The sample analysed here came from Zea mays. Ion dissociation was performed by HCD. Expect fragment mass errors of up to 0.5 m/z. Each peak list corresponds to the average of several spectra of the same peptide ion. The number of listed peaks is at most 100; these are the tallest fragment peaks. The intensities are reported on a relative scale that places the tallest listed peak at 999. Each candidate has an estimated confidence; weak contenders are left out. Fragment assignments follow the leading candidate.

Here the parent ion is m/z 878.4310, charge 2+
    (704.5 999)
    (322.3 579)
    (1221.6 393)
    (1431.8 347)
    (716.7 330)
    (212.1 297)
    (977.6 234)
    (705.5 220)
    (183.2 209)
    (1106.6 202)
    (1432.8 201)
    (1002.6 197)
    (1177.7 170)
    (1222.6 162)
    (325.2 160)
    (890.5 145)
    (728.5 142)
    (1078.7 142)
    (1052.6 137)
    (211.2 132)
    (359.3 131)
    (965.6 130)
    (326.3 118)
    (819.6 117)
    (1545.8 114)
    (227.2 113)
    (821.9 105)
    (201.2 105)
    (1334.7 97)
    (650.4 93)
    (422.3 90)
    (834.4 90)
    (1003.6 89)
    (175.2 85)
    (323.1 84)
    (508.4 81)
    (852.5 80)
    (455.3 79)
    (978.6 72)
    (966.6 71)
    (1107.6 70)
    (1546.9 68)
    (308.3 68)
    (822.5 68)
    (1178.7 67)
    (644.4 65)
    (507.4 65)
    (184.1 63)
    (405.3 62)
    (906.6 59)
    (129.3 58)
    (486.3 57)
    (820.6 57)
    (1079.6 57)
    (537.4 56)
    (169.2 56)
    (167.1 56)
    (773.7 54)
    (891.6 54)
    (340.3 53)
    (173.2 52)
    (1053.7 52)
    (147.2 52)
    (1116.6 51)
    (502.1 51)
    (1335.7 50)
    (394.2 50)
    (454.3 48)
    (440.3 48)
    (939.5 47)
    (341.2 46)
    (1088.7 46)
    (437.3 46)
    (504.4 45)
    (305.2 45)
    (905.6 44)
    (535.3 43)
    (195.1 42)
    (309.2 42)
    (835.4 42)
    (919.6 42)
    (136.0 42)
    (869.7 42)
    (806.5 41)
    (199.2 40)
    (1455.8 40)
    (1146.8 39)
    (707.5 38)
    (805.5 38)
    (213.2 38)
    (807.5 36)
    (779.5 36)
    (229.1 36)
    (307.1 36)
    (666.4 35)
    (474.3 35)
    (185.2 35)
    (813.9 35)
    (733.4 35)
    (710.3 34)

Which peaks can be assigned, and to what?
- 175.2: y1 +R
- 322.3: y2 +F
- 437.3: y3 +D
- 508.4: y4 +A
- 704.5: y6 +PV
- 819.6: y7 +D
- 890.5: y8 +A
- 977.6: y9 +S
- 1106.6: y10 +E
- 1221.6: y11 +D
- 1334.7: y12 +I
- 1431.8: y13 +P
- 716.7: y13^2+
- 1545.8: y14 +N
- 821.9: y15^2+ +P
- 211.2: b2 +IP
- 325.2: b3 +N
- 422.3: b4 +P
- 535.3: b5 +I
- 650.4: b6 +D
- 779.5: b7 +E
- 1052.6: b10 +SAD
- 305.2: y2-NH3
- 308.3: b3-NH3
- 405.3: b4-NH3
- 919.6: b9-H2O
- 183.2: a2
- 394.2: a4
- 507.4: a5
- 705.5: y6 iso1
- 820.6: y7 iso1
- 891.6: y8 iso1
- 978.6: y9 iso1
- 1053.7: b10 iso1
- 1107.6: y10 iso1
- 1222.6: y11 iso1
- 1335.7: y12 iso1
- 1432.8: y13 iso1
- 1546.9: y14 iso1

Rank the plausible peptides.
- IPNPIDESADPVADFR (0.99)

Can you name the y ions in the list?
y1, y2, y3, y4, y6, y7, y8, y9, y10, y11, y12, y13, y14 and y15.

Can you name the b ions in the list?
b2, b3, b4, b5, b6, b7 and b10.

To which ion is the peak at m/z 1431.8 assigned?
The ion y13 gives the peak at m/z 1431.8; it corresponds to the last 13 residues (PIDESADPVADFR), charge 1+.